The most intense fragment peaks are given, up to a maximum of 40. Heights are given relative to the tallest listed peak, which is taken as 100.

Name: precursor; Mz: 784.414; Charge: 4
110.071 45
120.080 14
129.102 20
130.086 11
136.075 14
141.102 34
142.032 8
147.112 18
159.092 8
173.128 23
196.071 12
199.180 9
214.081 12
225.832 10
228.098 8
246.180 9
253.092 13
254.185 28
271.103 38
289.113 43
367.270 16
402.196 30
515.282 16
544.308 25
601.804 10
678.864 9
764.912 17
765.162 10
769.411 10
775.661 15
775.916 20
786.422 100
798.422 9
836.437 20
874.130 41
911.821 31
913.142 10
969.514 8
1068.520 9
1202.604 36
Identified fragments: 147.11 y1 +K | 246.18 y2 +V | 678.86 y12(2+) | 836.44 y24(3+) | 874.13 y25(3+) +L | 911.82 y26(3+) +I | 289.11 b3 +[+43.0058]-STG | 402.20 b4 +L | 515.28 b5 +I | 129.10 y1-18 | 130.09 y1-17 | 544.31 y10-17(2+) | 214.08 b2-18 | 271.10 b3-18 | 253.09 int(HD) | 110.07 imm. H | 136.08 imm. Y
Top candidate: [+43.0058]-STGLILDSGATHTTAIPVHDGYVLQQGIVK (uncertain)
Measured neutral mass: 3133.627 Da

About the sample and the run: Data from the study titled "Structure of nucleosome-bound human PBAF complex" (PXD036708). Organism(s): Homo sapiens. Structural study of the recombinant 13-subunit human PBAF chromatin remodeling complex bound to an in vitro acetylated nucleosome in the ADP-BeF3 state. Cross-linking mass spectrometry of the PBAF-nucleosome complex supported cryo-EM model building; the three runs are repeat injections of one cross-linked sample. Sample details: strain: Expi293F; material: purified recombinant PBAF complex bound to acetylated nucleosome; treatment: DSS cross-linking with ADP-BeF3. Cleavage enzyme: trypsin. Note that the data were acquired on Q Exactive with HCD fragmentation.